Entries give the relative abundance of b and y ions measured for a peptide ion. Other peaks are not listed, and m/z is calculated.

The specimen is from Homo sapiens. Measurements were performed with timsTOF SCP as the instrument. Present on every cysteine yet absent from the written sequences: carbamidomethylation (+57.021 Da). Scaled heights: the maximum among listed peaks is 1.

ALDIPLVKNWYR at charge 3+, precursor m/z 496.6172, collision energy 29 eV
> 433.2376 1.00 [y6++],
> 652.3615 0.94 [y10++],
> 638.3045 0.76 [y4],
> 538.3060 0.72 [y8++],
> 489.7796 0.71 [y7++],
> 383.7034 0.68 [y5++],
> 338.1823 0.67 [y2],
> 1075.6047 0.57 [y8],
> 300.1554 0.54 [b3],
> 524.2616 0.49 [y3],
> 623.3763 0.49 [b6],
> 865.4679 0.45 [y6],
> 978.5519 0.42 [y7],
> 766.3995 0.41 [y5]

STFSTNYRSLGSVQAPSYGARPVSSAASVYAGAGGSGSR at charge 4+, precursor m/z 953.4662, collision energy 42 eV
> 441.7068 1.00 [y10++],
> 406.2045 0.89 [y4],
> 648.3060 0.85 [y8],
> 764.8732 0.76 [b14++],
> 591.2845 0.67 [y7],
> 463.2259 0.66 [y5],
> 1044.4745 0.65 [b9],
> 520.2474 0.62 [y6],
> 360.1752 0.60 [y9++],
> 607.7936 0.55 [b11++],
> 800.3917 0.55 [b15++],
> 423.1874 0.48 [b4],
> 1106.5406 0.47 [y24++],
> 649.3102 0.45 [y15++],
> 882.4064 0.43 [y10],
> 801.3414 0.30 [b7],
> 336.1554 0.26 [b3],
> 981.4749 0.23 [y11],
> 1255.6228 0.23 [y27++],
> 719.3431 0.22 [y9],
> 651.3097 0.21 [b12++]

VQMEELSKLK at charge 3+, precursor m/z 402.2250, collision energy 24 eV
> 588.4079 1.00 [y5],
> 228.1343 0.79 [b2],
> 717.4505 0.66 [y6],
> 473.2391 0.57 [b8++],
> 489.2704 0.40 [y8++],
> 359.1747 0.35 [b3],
> 388.2918 0.34 [y3],
> 846.4931 0.21 [y7],
> 488.2173 0.19 [b4],
> 475.3239 0.18 [y4]

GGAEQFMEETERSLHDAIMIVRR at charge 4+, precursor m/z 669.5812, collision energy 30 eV
> 430.2885 1.00 [y3],
> 429.7708 0.76 [y7++],
> 315.1299 0.47 [b4],
> 721.2974 0.38 [b7],
> 590.2569 0.37 [b6],
> 543.3726 0.30 [y4],
> 443.1885 0.28 [b5],
> 555.8137 0.27 [y9++]